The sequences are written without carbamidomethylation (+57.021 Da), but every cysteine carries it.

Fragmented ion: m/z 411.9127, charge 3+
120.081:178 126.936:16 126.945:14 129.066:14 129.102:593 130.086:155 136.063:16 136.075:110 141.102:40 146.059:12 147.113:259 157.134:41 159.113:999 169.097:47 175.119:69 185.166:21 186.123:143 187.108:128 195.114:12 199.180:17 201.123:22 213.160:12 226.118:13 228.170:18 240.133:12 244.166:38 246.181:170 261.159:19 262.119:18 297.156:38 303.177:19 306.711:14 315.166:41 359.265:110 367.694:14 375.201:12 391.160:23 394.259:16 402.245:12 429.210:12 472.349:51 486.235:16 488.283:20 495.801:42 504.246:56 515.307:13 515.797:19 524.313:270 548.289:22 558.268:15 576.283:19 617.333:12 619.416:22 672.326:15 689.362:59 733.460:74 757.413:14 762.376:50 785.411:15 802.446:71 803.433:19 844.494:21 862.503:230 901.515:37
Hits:
1. SVGKENFIIVK	favoured, 80%
2. SVGKENFLIVK	outside chance, 15%
Mass alone cannot separate the I and L versions.
Measured neutral mass: 1232.716 Da
Peak annotations (best match):
mz,ion
120.081,F immonium
129.102,y1-H2O
130.086,y1-NH3
147.113,y1
159.113,a2
169.097,b2-H2O
185.166,internal IV-CO
186.123,internal GK
187.108,b2
213.160,internal IV
226.118,b3-H2O
228.170,y2-H2O
246.181,y2
261.159,internal FI
262.119,internal NF
297.156,internal GKE-H2O
315.166,internal GKE
359.265,y3
375.201,internal NFI
391.160,internal ENF
429.210,internal GKEN
472.349,y4
488.283,internal NFII
495.801,y8²⁺
504.246,internal ENFI
515.307,y9-H2O²⁺
515.797,y9-NH3²⁺
524.313,y9²⁺
619.416,y5
733.460,y6
762.376,b7
844.494,y7-H2O
862.503,y7

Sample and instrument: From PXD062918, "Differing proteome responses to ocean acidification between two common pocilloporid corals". The sample was taken from Stylophora pistillata. Experimental condition: material: whole body tissue; treatment: seawater pCO2 ~940 ppm; time: 62 days; medium: seawater at 28 C; method: Q Exactive HF, label-free. The digesting enzyme was trypsin. Spectra were acquired by HCD fragmentation.